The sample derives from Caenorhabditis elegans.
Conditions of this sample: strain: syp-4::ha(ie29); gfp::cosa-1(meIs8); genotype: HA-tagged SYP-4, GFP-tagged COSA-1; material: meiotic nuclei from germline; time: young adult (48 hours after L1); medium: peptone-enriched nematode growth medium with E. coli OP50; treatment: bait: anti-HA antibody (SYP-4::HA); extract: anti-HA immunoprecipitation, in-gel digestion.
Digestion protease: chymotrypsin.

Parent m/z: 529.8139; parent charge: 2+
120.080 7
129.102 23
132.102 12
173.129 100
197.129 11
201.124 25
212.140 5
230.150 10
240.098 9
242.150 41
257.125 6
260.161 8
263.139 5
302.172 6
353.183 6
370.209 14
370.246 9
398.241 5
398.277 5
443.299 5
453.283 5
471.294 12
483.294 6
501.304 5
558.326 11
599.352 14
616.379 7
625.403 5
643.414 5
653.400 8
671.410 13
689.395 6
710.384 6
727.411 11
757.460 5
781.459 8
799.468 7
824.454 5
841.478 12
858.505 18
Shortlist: {"KIQTSLQQL": "75%", "SLTKAGIQQL": "15%"}
The fragments do not clearly separate these candidates.
Measured neutral mass: 1057.613 Da
Fragment annotation (first sequence): 132.102 = y1, 242.150 = y2-H2O, 260.161 = y2, 302.172 = TSL internal, 370.209 = y3-H2O, 370.246 = b3, 443.299 = a4, 453.283 = b4-H2O, 471.294 = b4, 483.294 = y4-H2O, 501.304 = y4, 558.326 = b5, 643.414 = a6, 653.400 = b6-H2O, 671.410 = b6, 781.459 = b7-H2O, 799.468 = b7